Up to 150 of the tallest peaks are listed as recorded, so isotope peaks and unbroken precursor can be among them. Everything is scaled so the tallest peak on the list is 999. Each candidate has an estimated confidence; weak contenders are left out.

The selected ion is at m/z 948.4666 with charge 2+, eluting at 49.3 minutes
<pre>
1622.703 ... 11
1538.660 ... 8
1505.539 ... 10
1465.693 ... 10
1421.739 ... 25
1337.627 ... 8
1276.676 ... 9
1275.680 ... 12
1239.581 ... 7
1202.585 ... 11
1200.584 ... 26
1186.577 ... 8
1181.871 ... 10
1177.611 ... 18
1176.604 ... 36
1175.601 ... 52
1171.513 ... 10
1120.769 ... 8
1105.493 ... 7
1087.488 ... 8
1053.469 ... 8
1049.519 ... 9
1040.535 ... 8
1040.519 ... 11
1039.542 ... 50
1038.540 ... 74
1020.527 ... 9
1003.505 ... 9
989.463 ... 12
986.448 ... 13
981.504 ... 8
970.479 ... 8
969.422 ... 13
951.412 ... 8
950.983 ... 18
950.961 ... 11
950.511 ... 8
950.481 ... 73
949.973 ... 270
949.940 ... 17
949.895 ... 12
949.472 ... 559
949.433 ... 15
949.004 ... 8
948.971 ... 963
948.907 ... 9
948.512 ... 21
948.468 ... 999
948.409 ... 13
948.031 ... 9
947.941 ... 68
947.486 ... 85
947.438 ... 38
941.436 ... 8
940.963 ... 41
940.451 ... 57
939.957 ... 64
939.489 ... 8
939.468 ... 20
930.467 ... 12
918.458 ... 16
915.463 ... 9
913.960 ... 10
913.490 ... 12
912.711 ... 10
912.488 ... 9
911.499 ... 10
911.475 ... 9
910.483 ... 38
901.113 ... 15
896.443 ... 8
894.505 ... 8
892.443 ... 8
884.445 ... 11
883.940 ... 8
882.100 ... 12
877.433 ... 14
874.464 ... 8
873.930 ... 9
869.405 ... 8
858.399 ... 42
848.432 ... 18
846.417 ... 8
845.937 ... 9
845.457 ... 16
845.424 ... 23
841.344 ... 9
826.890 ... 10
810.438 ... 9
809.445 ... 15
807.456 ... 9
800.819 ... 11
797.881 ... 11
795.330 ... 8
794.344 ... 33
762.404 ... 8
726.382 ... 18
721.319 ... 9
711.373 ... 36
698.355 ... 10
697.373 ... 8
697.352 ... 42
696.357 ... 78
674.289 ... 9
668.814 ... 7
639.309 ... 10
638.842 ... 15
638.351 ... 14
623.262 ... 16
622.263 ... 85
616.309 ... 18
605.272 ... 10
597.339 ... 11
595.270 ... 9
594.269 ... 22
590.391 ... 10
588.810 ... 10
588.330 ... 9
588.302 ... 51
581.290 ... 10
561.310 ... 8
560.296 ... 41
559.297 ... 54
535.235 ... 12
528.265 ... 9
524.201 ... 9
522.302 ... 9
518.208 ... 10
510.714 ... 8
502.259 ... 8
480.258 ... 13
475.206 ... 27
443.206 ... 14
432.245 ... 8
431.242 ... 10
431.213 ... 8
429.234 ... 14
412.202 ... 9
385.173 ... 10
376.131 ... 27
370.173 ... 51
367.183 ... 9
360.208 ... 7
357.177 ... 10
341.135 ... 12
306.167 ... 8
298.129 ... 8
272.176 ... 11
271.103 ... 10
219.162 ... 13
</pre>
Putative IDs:
- NSC[Propionamide]VFVHQTLHQANAR 99%
Backbone bonds with an ion: 10 of 15
Protein match: Cytoplasmic dynein 1 heavy chain 1 (DYNC1H1, Q14204)
Residues: 3145-3160
Order not shown by the fragments: N1-C3, A13-R16
Peak annotations:
ion	m/z
y4	431.24
y5	559.30
y6	696.36
y7	809.45
y8	910.48
y9	1038.54
y10	1175.60
y10^2	588.30
y12	1421.74
y12^2	711.37
b3	376.13
b4	475.21
b5	622.26
b6	721.32
b7	858.40
b8	986.45
b9	1087.49
b10	1200.58
b11	1337.63
b12	1465.69
y9-H2O	1020.53
b8-NH3	969.42
a5	594.27
precursor-H2O^2	939.47
precursor-NH3^2	939.96
precursor^2	948.47
HQTL internal	480.26
y5 isotope	560.30
a5 isotope	595.27
b5 isotope	623.26
precursor-NH3^2 isotope	940.45
precursor^2 isotope	948.97
precursor^2 2nd isotope	949.47
precursor^2 3rd isotope	949.97
y9 isotope	1039.54
y10 isotope	1176.60
y10 2nd isotope	1177.61

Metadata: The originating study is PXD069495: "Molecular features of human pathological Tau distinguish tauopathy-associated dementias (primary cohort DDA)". Organism of origin: Homo sapiens. Recorded for this sample: material: cerebral cortex; clinical group: Alzheimer disease; extract: sarkosyl-insoluble fraction. Protein cleavage by trypsin. Instrument: timsTOF Pro.